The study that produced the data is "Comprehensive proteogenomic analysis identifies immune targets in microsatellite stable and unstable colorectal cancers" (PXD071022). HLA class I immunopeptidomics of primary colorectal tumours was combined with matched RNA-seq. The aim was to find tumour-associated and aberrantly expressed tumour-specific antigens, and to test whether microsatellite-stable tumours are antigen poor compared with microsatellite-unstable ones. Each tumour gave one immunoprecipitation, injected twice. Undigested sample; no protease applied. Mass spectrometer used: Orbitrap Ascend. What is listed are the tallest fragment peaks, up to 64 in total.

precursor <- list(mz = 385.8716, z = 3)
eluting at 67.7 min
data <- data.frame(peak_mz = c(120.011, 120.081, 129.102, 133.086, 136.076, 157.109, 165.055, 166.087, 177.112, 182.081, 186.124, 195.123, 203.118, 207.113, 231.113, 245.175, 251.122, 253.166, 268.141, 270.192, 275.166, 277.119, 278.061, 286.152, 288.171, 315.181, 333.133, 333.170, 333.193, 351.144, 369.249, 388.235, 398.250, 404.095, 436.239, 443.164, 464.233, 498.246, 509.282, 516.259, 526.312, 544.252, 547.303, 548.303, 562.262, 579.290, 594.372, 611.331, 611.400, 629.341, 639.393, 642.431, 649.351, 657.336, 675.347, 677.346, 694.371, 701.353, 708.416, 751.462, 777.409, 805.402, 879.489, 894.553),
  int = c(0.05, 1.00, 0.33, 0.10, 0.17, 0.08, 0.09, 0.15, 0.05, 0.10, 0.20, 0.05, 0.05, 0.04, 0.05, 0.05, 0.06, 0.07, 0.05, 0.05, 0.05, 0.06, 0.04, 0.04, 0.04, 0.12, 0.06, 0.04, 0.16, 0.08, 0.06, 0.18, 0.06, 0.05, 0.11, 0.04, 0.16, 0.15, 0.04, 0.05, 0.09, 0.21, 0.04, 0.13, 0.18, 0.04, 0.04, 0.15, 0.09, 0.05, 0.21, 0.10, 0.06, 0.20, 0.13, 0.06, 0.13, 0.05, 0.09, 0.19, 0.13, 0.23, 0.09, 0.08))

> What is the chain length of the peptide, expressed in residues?
9 amino acid residues.

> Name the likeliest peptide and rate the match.
GKFMLREQF 99%

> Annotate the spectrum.
imm F 120.08, y1 166.09, b2 186.12, y2-NH3 277.12, b3-H2O 315.18, b3 333.19, a4 436.24, b4 464.23, internal-FMLR 548.30, y4-NH3 562.26, y4 579.29, y5-NH3 675.35, y6-H2O 805.40

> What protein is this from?
Inactive histone-lysine N-methyltransferase 2E (KMT2E, Q8IZD2), residues 360 to 368.

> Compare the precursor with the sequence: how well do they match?
Compared with the calculated m/z (385.8708), the error amounts to +2.0 ppm.

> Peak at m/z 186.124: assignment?
The signal at m/z 186.124 corresponds to b2, namely the first 2 residues (GK), charge 1+.